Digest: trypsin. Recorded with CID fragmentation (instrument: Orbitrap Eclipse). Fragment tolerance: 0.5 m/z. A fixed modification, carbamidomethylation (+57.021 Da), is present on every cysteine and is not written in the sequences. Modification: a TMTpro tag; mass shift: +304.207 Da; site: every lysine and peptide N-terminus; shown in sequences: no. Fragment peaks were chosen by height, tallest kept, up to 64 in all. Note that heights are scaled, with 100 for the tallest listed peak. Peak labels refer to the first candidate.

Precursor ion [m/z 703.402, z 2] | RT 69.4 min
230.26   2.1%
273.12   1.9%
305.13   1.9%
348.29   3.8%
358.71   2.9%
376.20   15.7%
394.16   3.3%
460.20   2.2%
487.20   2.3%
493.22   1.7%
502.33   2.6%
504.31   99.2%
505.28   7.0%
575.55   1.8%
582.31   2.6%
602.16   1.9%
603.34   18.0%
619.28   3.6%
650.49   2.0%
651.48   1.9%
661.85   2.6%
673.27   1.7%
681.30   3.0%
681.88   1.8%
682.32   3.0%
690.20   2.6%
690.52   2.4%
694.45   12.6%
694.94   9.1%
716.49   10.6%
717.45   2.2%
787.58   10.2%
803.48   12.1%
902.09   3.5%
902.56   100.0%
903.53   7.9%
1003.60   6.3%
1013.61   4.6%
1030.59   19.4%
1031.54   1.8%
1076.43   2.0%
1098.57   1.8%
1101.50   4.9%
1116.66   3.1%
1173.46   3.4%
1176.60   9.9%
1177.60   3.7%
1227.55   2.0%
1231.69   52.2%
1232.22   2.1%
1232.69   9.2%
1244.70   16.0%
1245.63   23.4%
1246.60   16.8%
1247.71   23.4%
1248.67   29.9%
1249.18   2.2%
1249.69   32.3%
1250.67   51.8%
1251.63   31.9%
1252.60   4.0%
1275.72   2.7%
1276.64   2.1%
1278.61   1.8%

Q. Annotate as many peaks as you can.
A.
y8+ 902.56
y4+ or b2+ 504.31
b9+ 1231.69
y9+ 1030.59
b3+ 603.34
b1+ 376.20
p-H2O++ 694.45
y7+ 803.48
b4+ 716.49
b5+ 787.58
y8+ iso1 903.53
b7+ 1003.60
y9-NH3+ 1013.61
a1+ 348.29
y5+ 619.28
b8+ 1116.66
b4+ iso1 717.45
y9+ iso1 1031.54

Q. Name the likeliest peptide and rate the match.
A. {"AQVLADTLDR": 0.99}